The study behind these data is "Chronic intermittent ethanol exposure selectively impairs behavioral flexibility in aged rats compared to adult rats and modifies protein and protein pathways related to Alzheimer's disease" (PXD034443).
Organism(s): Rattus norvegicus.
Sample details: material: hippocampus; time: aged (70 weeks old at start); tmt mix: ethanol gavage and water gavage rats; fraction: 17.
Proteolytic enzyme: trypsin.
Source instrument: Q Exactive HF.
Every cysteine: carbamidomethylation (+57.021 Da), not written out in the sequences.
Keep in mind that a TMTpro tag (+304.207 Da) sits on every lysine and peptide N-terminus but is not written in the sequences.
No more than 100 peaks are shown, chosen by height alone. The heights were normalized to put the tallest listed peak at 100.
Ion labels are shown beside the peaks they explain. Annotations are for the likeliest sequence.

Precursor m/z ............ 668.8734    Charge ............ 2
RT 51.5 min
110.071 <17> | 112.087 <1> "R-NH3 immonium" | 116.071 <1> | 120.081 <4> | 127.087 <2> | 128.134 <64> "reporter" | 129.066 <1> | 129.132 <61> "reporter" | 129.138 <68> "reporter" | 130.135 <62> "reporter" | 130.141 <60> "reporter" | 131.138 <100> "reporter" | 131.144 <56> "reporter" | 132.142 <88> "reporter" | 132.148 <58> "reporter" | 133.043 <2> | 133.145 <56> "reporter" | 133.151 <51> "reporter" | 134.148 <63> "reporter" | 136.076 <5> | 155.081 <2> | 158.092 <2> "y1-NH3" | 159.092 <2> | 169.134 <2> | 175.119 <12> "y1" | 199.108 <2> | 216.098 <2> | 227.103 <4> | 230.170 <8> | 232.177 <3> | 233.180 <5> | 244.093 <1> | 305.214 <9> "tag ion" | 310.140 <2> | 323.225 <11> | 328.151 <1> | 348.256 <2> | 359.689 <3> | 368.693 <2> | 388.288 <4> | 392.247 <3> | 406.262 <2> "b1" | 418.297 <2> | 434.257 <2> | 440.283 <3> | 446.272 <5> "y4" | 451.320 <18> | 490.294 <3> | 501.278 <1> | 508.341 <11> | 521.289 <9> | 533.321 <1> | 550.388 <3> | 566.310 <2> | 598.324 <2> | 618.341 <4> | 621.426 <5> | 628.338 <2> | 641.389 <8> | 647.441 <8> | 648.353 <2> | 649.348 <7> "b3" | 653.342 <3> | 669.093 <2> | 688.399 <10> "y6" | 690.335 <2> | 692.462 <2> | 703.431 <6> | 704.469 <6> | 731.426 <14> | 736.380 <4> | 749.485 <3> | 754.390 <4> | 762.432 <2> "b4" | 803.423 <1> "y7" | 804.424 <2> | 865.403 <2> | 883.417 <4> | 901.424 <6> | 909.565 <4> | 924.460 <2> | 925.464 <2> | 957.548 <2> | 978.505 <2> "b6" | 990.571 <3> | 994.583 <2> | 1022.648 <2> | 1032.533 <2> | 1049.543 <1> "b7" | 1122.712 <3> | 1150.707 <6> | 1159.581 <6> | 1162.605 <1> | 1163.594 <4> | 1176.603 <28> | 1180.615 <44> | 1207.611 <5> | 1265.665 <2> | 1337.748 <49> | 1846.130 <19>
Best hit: TQDLESALR (strong)
Mods: only the fixed ones
Calculated monoisotopic mass: 1335.7319 Da
Share of listed intensity explained: 66%
Backbone bonds with an ion: 8 of 8
Taxon: Rattus norvegicus
Residues the ladder does not order: none